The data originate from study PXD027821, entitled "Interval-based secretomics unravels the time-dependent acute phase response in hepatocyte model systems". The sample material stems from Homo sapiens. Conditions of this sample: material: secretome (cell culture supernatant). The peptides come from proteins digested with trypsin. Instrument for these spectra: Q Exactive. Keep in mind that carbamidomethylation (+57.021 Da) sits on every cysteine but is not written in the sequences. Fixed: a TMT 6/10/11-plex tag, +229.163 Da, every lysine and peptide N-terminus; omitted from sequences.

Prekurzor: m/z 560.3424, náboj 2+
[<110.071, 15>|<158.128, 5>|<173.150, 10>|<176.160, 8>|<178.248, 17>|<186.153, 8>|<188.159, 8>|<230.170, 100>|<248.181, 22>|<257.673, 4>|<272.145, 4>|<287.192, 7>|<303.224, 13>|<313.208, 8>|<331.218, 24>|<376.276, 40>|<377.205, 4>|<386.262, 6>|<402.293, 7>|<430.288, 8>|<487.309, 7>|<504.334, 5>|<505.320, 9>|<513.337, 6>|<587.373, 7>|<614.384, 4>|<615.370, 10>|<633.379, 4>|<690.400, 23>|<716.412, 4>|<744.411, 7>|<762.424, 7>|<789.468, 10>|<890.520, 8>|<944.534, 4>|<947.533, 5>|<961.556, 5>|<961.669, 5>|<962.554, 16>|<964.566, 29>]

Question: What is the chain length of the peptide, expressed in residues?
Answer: 7 residues in total.

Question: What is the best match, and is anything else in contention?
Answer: SLGEGAK, fairly confident

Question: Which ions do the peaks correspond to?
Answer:
mz,ion
230.170,intact tag
376.276,y1
402.293,a2
430.288,b2
487.309,b3
504.334,y3
615.370,y4-H2O
633.379,y4
690.400,y5
716.412,a6
744.411,b6

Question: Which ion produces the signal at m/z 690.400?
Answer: You are looking at y5 at m/z 690.400, which corresponds to the last 5 residues (GEGAK), charge 1+.

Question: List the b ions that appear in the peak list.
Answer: b2, b3 and b6.

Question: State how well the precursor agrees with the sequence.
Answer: Calculated m/z 560.3423 implies an error of +0.1 ppm.